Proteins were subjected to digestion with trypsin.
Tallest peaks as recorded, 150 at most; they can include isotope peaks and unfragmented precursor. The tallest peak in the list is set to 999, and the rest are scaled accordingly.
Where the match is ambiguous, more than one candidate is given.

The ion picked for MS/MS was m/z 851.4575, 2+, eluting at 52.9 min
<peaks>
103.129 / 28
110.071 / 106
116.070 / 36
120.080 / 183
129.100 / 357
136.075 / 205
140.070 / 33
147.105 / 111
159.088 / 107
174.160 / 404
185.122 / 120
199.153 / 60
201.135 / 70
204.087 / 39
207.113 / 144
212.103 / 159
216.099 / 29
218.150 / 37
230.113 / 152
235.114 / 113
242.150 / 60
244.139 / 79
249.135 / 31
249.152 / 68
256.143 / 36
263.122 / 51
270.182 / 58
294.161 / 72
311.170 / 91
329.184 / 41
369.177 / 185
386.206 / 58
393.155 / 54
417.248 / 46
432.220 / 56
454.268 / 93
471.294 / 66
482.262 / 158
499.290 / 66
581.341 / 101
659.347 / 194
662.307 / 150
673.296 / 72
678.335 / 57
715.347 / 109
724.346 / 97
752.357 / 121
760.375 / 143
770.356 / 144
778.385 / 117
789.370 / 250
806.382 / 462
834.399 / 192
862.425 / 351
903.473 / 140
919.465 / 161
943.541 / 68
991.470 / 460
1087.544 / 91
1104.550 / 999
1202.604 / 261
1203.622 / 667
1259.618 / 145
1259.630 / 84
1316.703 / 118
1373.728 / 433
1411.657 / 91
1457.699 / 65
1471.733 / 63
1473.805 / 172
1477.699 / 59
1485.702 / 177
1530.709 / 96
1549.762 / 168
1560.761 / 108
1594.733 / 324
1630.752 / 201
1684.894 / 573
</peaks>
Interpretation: QTVGLVLESLTEEQR
Conf.: 99%
Alternatives: nothing close
Monoisotopic mass: 1700.8945 Da
Precursor mass error: +3.5 ppm
Cleavages seen: 9 of 14
Observed mass: 1700.900 Da
Residues whose order the peaks leave open: Q1-T2, S9-L10, T11-E12, E13-R15
Identified fragments: 212.103 [b2-H2O], 230.113 [b2], 270.182 [internal VGL], 311.170 [b3-H2O], 329.184 [b3], 369.177 [b4-NH3], 386.206 [b4], 432.220 [y3], 471.294 [a5], 482.262 [b5-NH3], 499.290 [b5], 662.307 [y5], 862.425 [y7], 991.470 [y8], 1087.544 [y9-NH3], 1104.550 [y9], 1203.622 [y10], 1316.703 [y11], 1373.728 [y12]